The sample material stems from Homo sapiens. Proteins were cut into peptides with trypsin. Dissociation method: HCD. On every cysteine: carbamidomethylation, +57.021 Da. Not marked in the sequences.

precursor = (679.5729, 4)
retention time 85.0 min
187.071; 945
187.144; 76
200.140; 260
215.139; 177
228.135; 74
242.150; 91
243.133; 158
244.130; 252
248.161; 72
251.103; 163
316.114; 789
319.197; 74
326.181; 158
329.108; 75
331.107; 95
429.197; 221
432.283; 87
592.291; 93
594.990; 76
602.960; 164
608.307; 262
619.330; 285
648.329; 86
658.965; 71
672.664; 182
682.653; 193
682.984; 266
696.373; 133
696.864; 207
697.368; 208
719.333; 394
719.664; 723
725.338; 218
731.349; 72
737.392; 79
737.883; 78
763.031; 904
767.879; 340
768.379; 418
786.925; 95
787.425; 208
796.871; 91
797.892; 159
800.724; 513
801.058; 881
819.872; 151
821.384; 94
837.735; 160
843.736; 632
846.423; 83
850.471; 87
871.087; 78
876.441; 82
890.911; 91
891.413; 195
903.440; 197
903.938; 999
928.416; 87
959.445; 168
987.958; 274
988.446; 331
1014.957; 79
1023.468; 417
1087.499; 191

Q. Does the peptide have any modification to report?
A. Negative.

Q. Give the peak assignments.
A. 187.071 -> b2+, 763.031 -> y20+++, 801.058 -> y21+++ iso1, 316.114 -> b3+, 843.736 -> y22+++, 800.724 -> y21+++, 768.379 -> y13++ iso1, 1023.468 -> y18++, 767.879 -> y13++, 987.958 -> y17++, 682.984 -> y18+++ iso1, 429.197 -> b4+, 725.338 -> y19+++, 891.413 -> b16++, 682.653 -> y18+++, 1087.499 -> y19++, 215.139 -> int EL-CO, 959.445 -> y16++, 243.133 -> int EL, 821.384 -> y7+, 890.911 -> y15++, 242.150 -> int IQ, 432.283 -> y4+, 1014.957 -> y18-NH3++, 319.197 -> y3+, 248.161 -> y2+, 658.965 -> y17+++

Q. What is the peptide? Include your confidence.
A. DAELIQAGHMDSRLDELCNDIATK
Confidence in the match: very high

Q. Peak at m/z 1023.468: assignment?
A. The ion at m/z 1023.468 is y18++, corresponding to the last 18 residues (AGHMDSRLDELCNDIATK), charge 2+.

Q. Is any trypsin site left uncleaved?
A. 1 left uncut: after R13.

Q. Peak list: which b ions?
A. b2, b3, b4 and b16.

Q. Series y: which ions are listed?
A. y2, y3, y4, y7, y13, y15, y16, y17, y18, y19, y20, y21 and y22.